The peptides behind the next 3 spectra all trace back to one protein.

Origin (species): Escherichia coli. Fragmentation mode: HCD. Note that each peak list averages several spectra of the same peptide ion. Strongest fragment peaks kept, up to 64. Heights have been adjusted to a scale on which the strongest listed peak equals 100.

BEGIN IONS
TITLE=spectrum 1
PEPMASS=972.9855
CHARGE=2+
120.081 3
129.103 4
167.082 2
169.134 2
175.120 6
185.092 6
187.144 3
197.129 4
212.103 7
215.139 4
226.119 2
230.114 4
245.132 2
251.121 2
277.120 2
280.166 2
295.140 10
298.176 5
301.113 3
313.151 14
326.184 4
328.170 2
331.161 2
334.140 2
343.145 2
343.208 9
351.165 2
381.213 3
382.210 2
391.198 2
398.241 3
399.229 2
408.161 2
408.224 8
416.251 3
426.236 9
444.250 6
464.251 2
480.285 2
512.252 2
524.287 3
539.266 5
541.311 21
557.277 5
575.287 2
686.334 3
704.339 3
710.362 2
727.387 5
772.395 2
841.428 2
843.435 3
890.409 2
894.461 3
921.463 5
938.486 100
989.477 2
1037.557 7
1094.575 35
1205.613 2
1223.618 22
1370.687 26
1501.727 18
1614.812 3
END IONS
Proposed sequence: GATTLMFEGVPNWPTPAR
Certainty: firm
Labelled peaks: immonium F 120.081, int(VP-28) 169.134, y1 175.120, int(TL-28) 187.144, int(VP) 197.129, b3-18 212.103, int(TL) 215.139, b3 230.114, int(LM) 245.132, int(FE) 277.120, b4-18 313.151, y3-17 326.184, b4 331.161, int(FEG) 334.140, y3 343.208, int(MFE) 408.161, a5 416.251, b5-18 426.236, b5 444.250, y5-17 524.287, y5 541.311, b6-18 557.277, b6 575.287, b7-18 704.339, y6-17 710.362, y6 727.387, y7 841.428, b9-18 890.409, y8-17 921.463, y8 938.486, b10-18 989.477, y9 1037.557, y10 1094.575, y11-18 1205.613, y11 1223.618, y12 1370.687, b14 1501.727, y14 1614.812

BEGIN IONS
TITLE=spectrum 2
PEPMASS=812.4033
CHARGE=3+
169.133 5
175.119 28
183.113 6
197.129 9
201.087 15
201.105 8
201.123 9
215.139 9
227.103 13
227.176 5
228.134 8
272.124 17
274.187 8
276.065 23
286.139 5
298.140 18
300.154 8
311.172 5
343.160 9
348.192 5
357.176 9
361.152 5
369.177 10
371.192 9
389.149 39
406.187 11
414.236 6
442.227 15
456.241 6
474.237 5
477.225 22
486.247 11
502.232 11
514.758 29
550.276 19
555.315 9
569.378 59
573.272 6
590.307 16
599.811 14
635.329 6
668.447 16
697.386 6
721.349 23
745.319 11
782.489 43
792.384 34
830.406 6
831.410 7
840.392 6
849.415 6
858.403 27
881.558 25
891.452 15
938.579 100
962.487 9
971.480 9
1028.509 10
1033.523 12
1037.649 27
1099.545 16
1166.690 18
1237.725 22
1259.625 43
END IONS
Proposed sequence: GDVVAIYMPMVPEAAVAMLAC[+57.0215]AR
Certainty: firm
Labelled peaks: y1 175.119, b3 272.124, int(PEA) 298.140, int(AIY) 348.192, int(PEAA) 369.177, b4 371.192, y3 406.187, a5 414.236, b5 442.227, y4 477.225, b6 555.315, y5 590.307, y6 721.349, y7 792.384, b8-18 831.410, b8 849.415, y8 891.452, y9 962.487, y10 1033.523, y12 1259.625

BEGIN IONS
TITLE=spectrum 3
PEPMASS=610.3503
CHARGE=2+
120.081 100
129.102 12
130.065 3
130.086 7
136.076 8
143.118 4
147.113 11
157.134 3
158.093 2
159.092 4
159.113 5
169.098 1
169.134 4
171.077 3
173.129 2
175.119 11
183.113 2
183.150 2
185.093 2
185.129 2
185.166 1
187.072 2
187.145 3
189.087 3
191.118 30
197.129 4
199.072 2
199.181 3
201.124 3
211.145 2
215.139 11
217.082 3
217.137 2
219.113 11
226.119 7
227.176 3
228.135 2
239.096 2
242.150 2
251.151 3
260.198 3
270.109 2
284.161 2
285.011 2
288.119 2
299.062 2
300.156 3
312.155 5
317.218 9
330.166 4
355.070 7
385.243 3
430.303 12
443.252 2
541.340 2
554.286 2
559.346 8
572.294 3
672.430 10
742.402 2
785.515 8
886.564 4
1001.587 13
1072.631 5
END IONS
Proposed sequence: FAN[+0.9840]TLLELGIK
Certainty: firm
Labelled peaks: immonium F 120.081, y1-18 129.102, y1-17 130.086, y1 147.113, int(AN[+0.9840]) 187.072, int(TL-28) 187.145, int(N[+0.9840]T-28) 189.087, a2 191.118, int(TL-18) 197.129, int(N[+0.9840]T-18) 199.072, int(LL-28) 199.181, int(TL) 215.139, int(N[+0.9840]T) 217.082, b2 219.113, int(LL) 227.176, y2 260.198, int(AN[+0.9840]T-18) 270.109, int(AN[+0.9840]T) 288.119, int(ELG) 300.156, int(N[+0.9840]TL-18) 312.155, y3 317.218, int(N[+0.9840]TL) 330.166, y4 430.303, int(N[+0.9840]TLL) 443.252, y5-18 541.340, y5 559.346, y6 672.430, y7 785.515, y8 886.564, y9 1001.587, y10 1072.631

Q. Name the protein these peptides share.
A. Acetyl-coenzyme A synthetase (acs, P27550).

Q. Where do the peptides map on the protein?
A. FANTLLELGIK (120-130), GDVVAIYMPMVPEAAVAMLACAR (132-154), GATTLMFEGVPNWPTPAR (324-341).

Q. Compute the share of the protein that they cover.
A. The coverage comes to 52 of 652 residues, or 8%.